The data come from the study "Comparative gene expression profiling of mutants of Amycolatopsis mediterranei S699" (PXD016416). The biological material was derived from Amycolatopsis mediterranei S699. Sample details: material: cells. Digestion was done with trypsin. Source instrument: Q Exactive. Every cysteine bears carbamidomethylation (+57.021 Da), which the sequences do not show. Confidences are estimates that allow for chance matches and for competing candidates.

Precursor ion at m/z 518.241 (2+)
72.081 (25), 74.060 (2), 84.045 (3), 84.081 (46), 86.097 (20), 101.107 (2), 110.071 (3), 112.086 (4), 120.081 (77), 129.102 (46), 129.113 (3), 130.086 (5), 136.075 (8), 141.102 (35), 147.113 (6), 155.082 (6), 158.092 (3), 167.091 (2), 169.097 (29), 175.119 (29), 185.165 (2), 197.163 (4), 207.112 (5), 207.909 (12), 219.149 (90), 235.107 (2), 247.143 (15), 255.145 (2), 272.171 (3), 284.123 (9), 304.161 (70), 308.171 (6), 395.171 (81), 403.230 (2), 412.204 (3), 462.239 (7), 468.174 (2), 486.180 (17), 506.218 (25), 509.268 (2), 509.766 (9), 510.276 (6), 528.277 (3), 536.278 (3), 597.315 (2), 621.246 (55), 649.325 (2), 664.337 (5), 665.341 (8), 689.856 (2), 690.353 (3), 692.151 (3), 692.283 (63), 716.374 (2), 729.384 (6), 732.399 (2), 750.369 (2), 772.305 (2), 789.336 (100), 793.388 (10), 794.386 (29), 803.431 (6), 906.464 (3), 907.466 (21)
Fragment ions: y1 +R 175.119, y2 +E 304.161, y4 +SD 506.218, y5 +D 621.246, y6 +A 692.283, y7 +P 789.336, y7^2+ 395.171, b2 +FV 247.143, y1-NH3 158.092, y7-NH3 772.305, a2 219.149, int(PA-CO) 141.102, int(PA) 169.097, int(PAD) 284.123, int(PADSD) 486.180, Imm-V 72.081, Imm-E-H2O 84.045, Imm-R-NH3 112.086, Imm-F 120.081, Imm-R 129.113
Peptide matches:
- FVPADSDER (0.99)
Bonds covered: 6 of 8 | Protein: 6-phosphogluconolactonase (pgl, A0A9R0U877) | Observed mass: 1034.467 Da | Order not shown by the fragments: F1-V2, S6-D7